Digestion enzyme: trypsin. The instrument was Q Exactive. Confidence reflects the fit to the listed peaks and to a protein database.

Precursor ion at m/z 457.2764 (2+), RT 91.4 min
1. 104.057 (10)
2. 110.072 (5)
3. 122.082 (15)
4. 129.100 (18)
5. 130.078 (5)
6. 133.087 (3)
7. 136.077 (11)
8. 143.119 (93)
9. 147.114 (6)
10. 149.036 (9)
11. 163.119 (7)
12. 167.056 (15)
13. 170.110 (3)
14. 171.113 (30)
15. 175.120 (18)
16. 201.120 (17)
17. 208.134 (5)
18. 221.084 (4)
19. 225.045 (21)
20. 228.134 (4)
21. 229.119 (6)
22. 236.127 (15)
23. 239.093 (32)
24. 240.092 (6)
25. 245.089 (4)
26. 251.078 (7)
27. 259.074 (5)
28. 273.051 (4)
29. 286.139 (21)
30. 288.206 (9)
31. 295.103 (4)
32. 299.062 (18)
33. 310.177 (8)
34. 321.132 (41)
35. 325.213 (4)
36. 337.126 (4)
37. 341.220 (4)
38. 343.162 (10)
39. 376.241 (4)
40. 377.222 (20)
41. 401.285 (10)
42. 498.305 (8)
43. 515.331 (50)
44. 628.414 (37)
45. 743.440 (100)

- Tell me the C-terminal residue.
  That is arginine (R).

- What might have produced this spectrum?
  {"GLDINLLR": "99%"}

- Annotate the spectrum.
  - 175.120: y1
- 288.206: y2
- 401.285: y3
- 515.331: y4
- 628.414: y5
- 743.440: y6
- 171.113: b2
- 286.139: b3
- 498.305: y4-NH3
- 143.119: a2
- 228.134: internal-IN
- 229.119: internal-LD
- 341.220: internal-INL
- 343.162: internal-DIN